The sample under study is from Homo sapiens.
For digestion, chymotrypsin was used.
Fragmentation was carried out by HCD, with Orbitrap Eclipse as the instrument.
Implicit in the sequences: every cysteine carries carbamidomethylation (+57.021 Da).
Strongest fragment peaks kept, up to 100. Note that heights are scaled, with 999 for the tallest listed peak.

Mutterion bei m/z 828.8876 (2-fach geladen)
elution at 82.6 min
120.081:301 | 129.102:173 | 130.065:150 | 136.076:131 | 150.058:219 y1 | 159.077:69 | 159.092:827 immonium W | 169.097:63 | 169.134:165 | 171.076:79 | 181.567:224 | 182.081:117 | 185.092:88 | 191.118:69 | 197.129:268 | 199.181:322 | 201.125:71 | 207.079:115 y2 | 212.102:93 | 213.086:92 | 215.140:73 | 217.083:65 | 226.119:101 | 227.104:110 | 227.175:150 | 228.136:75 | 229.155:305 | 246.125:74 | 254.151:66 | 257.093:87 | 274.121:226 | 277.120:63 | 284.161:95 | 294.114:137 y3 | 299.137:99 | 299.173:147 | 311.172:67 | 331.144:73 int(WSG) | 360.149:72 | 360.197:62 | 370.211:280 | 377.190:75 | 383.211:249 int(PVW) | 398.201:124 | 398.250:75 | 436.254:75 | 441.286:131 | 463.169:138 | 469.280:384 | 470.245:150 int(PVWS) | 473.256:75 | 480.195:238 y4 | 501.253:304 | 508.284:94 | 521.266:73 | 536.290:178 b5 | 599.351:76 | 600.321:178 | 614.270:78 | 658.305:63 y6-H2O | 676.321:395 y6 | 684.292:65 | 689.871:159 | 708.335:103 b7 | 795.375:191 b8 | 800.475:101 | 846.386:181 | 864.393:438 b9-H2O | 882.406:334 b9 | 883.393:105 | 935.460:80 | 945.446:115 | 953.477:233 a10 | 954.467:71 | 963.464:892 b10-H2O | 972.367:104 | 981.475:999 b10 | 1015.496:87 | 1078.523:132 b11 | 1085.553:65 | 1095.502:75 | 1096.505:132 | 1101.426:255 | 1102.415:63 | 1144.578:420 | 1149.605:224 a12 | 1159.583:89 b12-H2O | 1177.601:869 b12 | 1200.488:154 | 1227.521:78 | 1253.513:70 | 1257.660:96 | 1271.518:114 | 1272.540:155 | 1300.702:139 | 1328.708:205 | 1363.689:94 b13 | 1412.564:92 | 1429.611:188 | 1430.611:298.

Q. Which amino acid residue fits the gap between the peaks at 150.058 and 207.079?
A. Observed 57.021, residue mass 57.021, matched to glycine (G).

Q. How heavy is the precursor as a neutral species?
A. The calculation (m/z − 1.00728) × 2 returns 1655.761 Da.

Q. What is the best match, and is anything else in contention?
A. VLGEHGDSSVPVWSGM (confidence 0.99)

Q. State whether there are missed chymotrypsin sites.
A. Number missed: 2, directly after L2 and W13.